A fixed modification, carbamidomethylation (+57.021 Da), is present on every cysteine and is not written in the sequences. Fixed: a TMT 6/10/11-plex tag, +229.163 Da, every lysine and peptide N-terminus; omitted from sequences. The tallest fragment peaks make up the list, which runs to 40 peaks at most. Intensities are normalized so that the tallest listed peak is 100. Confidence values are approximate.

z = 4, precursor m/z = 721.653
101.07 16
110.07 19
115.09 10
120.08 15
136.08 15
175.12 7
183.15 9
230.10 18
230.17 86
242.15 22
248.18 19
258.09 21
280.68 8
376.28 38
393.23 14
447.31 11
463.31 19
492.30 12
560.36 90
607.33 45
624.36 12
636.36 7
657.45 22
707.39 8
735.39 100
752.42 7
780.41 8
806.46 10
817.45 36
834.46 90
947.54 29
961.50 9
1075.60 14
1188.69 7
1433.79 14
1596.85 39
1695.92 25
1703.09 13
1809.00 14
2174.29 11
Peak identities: y1 +K = 376.28; y2 +S = 463.31; y3 +P = 560.36; y3^2+ = 280.68; y5 +PC = 817.45; y7 +GS = 961.50; y9 +KD = 1433.79; y10 +Y = 1596.85; y11 +V = 1695.92; y12 +L = 1809.00; b1 +Y = 393.23; b2 +V = 492.30; b3 +D = 607.33; b4 +Q = 735.39; b5 +V = 834.46; b6 +L = 947.54; b7 +Q = 1075.60; b8 +L = 1188.69; a4 = 707.39; a5 = 806.46; int(PC-CO) = 230.10; int(LQ) = 242.15; int(PC) = 258.09; int(YKD) = 636.36; imm(Q) = 101.07; imm(Y) = 136.08; tag ion = 230.17
Sequence: YVDQVLQLVYKDGSPCPSK (99%)
Modified residues: only the fixed ones; Calculated mass: 2882.5821 Da; Explained intensity: 83%; Bonds covered: 15 of 18; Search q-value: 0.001; Taxon: Homo sapiens; Measured neutral mass: 2882.583 Da; Order not shown by the fragments: K11-D12, G13-S14, P15-C16

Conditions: The material is from Homo sapiens. Conditions of this sample: strain: iPSC line with NKX2-1 GFP and SFTPC tdTomato reporters; material: iPSC-derived alveolar epithelial type 2 cells; genotype: doxycycline-inducible KRAS G12D in AAVS1; extract: whole proteome; tmt mix: doxycycline vs vehicle. For digestion, trypsin was used. Instrument | Q Exactive HF-X. Fragment m/z values are singly charged equivalents where a charge could be assigned, and as recorded otherwise.